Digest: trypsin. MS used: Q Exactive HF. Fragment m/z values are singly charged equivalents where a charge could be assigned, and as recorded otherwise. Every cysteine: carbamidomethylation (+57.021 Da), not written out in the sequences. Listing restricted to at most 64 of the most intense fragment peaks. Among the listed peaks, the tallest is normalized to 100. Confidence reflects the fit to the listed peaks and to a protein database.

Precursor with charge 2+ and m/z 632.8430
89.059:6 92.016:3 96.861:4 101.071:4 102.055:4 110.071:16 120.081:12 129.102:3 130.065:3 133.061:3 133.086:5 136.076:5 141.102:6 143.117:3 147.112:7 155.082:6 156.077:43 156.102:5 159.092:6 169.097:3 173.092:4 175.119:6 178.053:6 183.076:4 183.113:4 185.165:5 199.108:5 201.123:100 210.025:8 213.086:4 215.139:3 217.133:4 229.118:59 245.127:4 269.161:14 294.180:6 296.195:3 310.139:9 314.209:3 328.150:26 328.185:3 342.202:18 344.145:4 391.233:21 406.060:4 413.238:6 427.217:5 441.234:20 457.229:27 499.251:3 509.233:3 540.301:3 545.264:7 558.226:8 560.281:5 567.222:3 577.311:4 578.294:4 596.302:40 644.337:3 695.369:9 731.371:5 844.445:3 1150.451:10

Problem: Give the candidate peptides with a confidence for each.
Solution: DILDIVPTEIH
Estimated probability: 99%

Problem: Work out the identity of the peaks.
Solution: 102.055 [Imm-E], 110.071 [Imm-H], 156.077 [y1], 199.108 [internal PT], 201.123 [a2], 229.118 [b2], 269.161 [y2], 310.139 [internal PTE-H2O], 314.209 [a3], 328.150 [internal PTE], 328.185 [internal DIV], 342.202 [b3], 427.217 [internal VPTE], 441.234 [internal PTEI], 457.229 [b4], 499.251 [y4], 578.294 [y5-H2O], 596.302 [y5], 695.369 [y6]

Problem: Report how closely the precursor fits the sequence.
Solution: The computed m/z is 632.8428; the error is therefore +0.3 ppm.